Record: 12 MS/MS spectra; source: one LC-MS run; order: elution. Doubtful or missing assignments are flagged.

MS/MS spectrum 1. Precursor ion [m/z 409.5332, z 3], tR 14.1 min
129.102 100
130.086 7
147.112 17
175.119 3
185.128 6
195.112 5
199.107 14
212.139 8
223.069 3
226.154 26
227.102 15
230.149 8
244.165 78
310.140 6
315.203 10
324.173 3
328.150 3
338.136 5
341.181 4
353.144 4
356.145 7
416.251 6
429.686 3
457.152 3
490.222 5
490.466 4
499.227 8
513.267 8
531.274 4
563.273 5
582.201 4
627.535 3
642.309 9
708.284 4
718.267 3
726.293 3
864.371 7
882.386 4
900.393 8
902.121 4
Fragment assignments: 147.112: y1+ | 244.165: y2+ | 315.203: y3+ | 416.251: y4+ | 531.274: y5+ | 642.309: y6+ | 900.393: y8+ | 499.227: y9++ | 563.273: y10++ | 230.149: b2+ | 129.102: y1-H2O+ | 130.086: y1-NH3+ | 226.154: y2-H2O+ | 513.267: y5-H2O+ | 882.386: y8-H2O+ | 490.222: y9-H2O++ | 212.139: b2-H2O+ | 199.107: internal PE-CO | 227.102: internal PE | 338.136: internal PEE-H2O | 356.145: internal PEE | 457.152: internal EE[Dehydrated]DT | 582.201: internal PEEE[Dehydrated]D
Proposed peptides:
1) TKPEEE[Dehydrated]DTAPK (40%)
2) TKPE[Dehydrated]EEDTAPK (20%)
3) TKPEE[Dehydrated]EDTAPK (20%)
4) TKPEEED[Dehydrated]TAPK (10%)
The peaks do not settle the modification site.
Species: Marchantia polymorpha

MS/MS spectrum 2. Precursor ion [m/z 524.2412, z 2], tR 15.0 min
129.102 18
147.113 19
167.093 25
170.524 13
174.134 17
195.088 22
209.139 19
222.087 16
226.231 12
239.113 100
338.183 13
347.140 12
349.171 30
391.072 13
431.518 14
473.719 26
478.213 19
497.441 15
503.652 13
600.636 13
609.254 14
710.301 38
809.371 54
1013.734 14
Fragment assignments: 147.113: y1+ | 349.171: y3+ | 478.213: y4+ | 609.254: y5+ | 710.301: y6+ | 809.371: y7+ | 473.719: y8++ | 239.113: b2+ | 338.183: b3+ | 129.102: y1-H2O+ | 347.140: y6-NH3++
Proposed peptides:
1) THVTMESDK (99%)
Bonds covered: 7 of 8
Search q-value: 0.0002
Species: Marchantia polymorpha

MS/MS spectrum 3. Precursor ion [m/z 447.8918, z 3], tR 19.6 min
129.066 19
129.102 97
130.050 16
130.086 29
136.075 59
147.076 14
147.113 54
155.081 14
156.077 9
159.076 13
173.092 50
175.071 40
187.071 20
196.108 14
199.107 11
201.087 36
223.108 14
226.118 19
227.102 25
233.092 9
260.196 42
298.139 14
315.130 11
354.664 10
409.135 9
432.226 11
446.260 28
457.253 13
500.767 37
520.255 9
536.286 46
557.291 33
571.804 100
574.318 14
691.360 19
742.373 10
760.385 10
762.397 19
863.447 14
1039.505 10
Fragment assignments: 147.113: y1+ | 260.196: y2+ | 446.260: y4+ | 574.318: y5+ | 760.385: y7+ | 1039.505: y10+ | 520.255: y10++ | 175.071: b2+ | 129.102: y1-H2O+ | 130.086: y1-NH3+ | 557.291: y5-NH3+ | 742.373: y7-H2O+ | 147.076: a2+ | 315.130: internal GEQ
Proposed peptides:
1) SSKPE[Dehydrated]AGEQGELK (30%)
2) SSKPEAGE[Dehydrated]QGELK (5%)
The peaks do not settle the modification site.

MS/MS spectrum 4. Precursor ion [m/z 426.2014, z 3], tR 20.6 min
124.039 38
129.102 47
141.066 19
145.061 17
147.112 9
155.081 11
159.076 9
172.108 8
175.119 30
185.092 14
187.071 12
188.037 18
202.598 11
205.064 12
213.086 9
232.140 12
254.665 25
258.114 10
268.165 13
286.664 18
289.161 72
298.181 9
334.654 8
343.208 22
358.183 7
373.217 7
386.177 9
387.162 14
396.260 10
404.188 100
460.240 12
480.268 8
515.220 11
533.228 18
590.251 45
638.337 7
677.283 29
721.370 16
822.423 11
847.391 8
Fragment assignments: 175.119: y1+ | 232.140: y2+ | 289.161: y3+ | 404.188: y4+ | 202.598: y4++ | 533.228: y5+ | 590.251: y6+ | 677.283: y7+ | 847.391: y9+ | 358.183: y11+++ | 205.064: b2+ | 386.177: y4-H2O+ | 387.162: y4-NH3+ | 515.220: y5-H2O+ | 258.114: y5-H2O++ | 141.066: b2-CH4SO+ | 145.061: internal SG | 155.081: internal PG | 159.076: internal GE-CO | 187.071: internal GE | 268.165: internal PGL | 396.260: internal KPGL
Proposed peptides:
1) GM[Oxidation]KPGLSGEN[Deamidated]GGR (95%)
Bonds covered: 9 of 12
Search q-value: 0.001

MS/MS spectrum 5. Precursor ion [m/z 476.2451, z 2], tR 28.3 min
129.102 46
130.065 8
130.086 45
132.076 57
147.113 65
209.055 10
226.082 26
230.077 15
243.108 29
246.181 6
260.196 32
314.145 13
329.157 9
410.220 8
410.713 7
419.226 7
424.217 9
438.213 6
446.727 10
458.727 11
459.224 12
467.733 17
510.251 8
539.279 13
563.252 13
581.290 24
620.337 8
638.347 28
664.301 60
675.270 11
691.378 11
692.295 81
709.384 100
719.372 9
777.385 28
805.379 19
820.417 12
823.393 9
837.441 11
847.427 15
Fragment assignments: 147.113: y1+ | 260.196: y2+ | 539.279: y4+ | 638.347: y5+ | 709.384: y6+ | 837.441: y7+ | 419.226: y7++ | 243.108: b2+ | 314.145: b3+ | 692.295: b6+ | 805.379: b7+ | 129.102: y1-H2O+ | 130.086: y1-NH3+ | 620.337: y5-H2O+ | 691.378: y6-H2O+ | 820.417: y7-NH3+ | 410.220: y7-H2O++ | 410.713: y7-NH3++ | 226.082: b2-NH3+ | 675.270: b6-NH3+ | 664.301: a6+ | 777.385: a7+ | 467.733: parent-NH3++
Proposed peptides:
1) NQAVQELK, carrying a sodium ion in place of a proton (+21.982 Da) at an undetermined site (90%)
Species: Marchantia polymorpha

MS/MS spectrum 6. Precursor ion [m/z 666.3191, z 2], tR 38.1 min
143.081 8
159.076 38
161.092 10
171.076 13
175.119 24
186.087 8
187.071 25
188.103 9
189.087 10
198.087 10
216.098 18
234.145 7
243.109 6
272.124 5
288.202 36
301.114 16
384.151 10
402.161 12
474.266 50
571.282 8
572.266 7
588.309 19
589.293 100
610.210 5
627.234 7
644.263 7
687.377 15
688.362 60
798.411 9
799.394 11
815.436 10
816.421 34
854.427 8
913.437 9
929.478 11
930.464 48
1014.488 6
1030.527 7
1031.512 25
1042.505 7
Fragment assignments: 175.119: y1+ | 288.202: y2+ | 474.266: y4+ | 589.293: y5+ | 688.362: y6+ | 816.421: y7+ | 930.464: y8+ | 1031.512: y9+ | 187.071: b2+ | 301.114: b3+ | 402.161: b4+ | 644.263: b6+ | 571.282: y5-H2O+ | 572.266: y5-NH3+ | 798.411: y7-H2O+ | 799.394: y7-NH3+ | 913.437: y8-NH3+ | 1014.488: y9-NH3+ | 384.151: b4-H2O+ | 627.234: b6-NH3+ | 159.076: a2+ | 186.087: internal AN | 188.103: internal NT-CO | 198.087: internal NT-H2O | 216.098: internal NT | 243.109: internal NQ | 272.124: internal VN[Deamidated]G
Proposed peptides:
1) DANTNQVN[Deamidated]GEIR (90%)
Bonds covered: 9 of 11

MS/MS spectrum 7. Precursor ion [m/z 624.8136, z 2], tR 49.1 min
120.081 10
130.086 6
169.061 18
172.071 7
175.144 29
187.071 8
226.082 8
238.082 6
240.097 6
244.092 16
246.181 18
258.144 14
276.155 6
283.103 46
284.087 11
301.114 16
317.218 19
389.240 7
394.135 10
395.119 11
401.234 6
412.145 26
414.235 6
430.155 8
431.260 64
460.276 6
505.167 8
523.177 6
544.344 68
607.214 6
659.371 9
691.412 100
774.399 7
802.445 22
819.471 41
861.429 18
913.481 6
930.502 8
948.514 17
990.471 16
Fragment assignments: 276.155: y2+ | 389.240: y3+ | 460.276: y4+ | 659.371: y7+ | 774.399: y8+ | 861.429: y9+ | 990.471: y10+ | 258.144: b3+ | 130.086: y1-NH3+
Proposed peptides:
1) SGIESDGAAAIEK at M+1 (90%)
Bonds covered: 7 of 12
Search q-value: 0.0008
Species: Marchantia polymorpha

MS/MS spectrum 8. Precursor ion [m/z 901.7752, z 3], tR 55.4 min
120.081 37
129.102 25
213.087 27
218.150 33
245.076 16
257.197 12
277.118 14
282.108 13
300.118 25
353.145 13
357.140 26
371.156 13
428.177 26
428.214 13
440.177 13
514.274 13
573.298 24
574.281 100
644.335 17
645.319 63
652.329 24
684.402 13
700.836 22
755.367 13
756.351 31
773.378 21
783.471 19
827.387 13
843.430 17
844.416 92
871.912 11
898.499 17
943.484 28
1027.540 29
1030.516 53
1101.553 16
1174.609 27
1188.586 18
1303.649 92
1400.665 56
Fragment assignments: 218.150: y2+ | 574.281: y6+ | 645.319: y7+ | 773.378: y8+ | 844.416: y9+ | 943.484: y10+ | 1030.516: y11+ | 1101.553: y12+ | 1188.586: y13+ | 1400.665: y15+ | 700.836: y15++ | 257.197: b2+ | 129.102: b2++ | 684.402: b7+ | 783.471: b8+ | 898.499: b9+ | 1027.540: b10+ | 514.274: b10++ | 1174.609: b11+ | 1303.649: b12+ | 652.329: b12++ | 755.367: y8-H2O+ | 756.351: y8-NH3+ | 827.387: y9-NH3+ | 871.912: b17-H2O++ | 213.087: internal PD | 245.076: internal DE | 277.118: internal EF | 282.108: internal PDS-H2O | 300.118: internal PDS | 357.140: internal PSGN[Deamidated] | 371.156: internal PDSA | 428.177: internal PSGN[Deamidated]A | 428.214: internal PTSAA | 120.081: imm F
Proposed peptides:
1) KKPTSAAVDEFEPDSASVAQAPSGN[Deamidated]AK (95%)
Bonds covered: 16 of 26
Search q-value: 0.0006

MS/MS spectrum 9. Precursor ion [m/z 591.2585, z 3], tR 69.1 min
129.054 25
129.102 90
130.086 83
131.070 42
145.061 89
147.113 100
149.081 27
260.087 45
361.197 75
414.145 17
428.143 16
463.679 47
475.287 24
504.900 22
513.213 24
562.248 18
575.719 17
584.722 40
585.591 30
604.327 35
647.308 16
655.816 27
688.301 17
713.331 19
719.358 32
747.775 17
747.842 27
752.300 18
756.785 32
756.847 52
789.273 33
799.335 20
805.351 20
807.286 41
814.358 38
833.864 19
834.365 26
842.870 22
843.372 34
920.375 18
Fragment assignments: 147.113: y1+ | 475.287: y5+ | 604.327: y6+ | 719.358: y7+ | 713.331: y14++ | 756.847: y15++ | 504.900: y15+++ | 814.358: y16++ | 842.870: y17++ | 562.248: y17+++ | 145.061: b2+ | 260.087: b3+ | 129.102: y1-H2O+ | 130.086: y1-NH3+ | 747.842: y15-H2O++ | 805.351: y16-H2O++ | 833.864: y17-H2O++ | 834.365: y17-H2O++ iso1 | 843.372: y17++ iso1
Proposed peptides:
1) SGDSDQVGAVVDEGTGLK plus a calcium ion in place of two protons (+37.947 Da), site not determined (40%)

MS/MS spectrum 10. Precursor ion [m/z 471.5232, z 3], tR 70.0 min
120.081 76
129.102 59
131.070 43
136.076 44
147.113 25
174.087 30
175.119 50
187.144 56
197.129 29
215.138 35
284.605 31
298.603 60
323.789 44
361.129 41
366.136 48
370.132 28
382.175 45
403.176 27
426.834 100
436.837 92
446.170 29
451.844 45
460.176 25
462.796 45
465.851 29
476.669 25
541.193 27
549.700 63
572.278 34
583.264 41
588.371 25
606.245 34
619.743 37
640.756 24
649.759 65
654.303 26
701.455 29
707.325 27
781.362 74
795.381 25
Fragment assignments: 175.119: y1+ | 583.264: y4+ | 654.303: y5+ | 549.700: y8++ | 606.245: y9++ | 649.759: y10++ | 403.176: y3-NH3+ | 541.193: y8-NH3++ | 640.756: y10-H2O++ | 174.087: a2+ | 465.851: parent-NH3+++ | 136.076: imm Y
Proposed peptides:
1) NSLENYAYNMR and a calcium ion in place of two protons (+37.947 Da), position not fixed by the fragments (90%)

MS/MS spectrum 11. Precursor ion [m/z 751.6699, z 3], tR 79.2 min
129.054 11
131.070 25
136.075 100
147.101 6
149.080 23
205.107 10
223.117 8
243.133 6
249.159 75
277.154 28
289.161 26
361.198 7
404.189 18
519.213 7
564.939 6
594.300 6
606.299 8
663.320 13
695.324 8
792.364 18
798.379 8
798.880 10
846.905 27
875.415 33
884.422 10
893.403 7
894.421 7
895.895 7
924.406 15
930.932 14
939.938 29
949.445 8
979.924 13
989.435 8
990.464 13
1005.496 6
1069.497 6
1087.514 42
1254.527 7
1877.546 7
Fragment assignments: 289.161: y3+ | 404.189: y4+ | 519.213: y5+ | 893.403: y9+ | 990.464: y10+ | 1087.514: y11+ | 895.895: y17++ | 924.406: y18++ | 277.154: b2+ | 1069.497: y11-H2O+ | 798.379: y16-H3PO4++ | 846.905: y17-H3PO4++ | 939.938: y19-H3PO4++ | 979.924: y19-H2O++ | 249.159: a2+ | 243.133: internal LE | 136.075: imm Y | 798.880: y16-H3PO4++ iso1
Proposed peptides:
1) YLEGPPARDS[Phospho]PPGGFIDDGGR (95%)
Bonds covered: 9 of 20
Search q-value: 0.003

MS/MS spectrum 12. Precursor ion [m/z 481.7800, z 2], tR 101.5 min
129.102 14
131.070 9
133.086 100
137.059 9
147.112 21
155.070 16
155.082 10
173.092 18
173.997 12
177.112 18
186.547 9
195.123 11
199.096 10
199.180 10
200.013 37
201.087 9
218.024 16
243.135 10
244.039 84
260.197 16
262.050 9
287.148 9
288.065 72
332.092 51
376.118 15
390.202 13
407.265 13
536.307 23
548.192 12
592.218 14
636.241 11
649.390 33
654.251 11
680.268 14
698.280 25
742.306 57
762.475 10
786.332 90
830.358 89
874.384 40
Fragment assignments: 147.112: y1+ | 260.197: y2+ | 407.265: y3+ | 536.307: y4+ | 649.390: y5+ | 762.475: y6+ | 201.087: b2+ | 129.102: y1-H2O+ | 173.092: a2+
Proposed peptides:
1) EALLEFLK (90%)
Bonds covered: 6 of 7
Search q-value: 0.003

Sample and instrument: Organism(s): Marchantia polymorpha. Proteins were proteolysed with trypsin. MS instrument: Orbitrap Exploris 480 | fragmentation: HCD.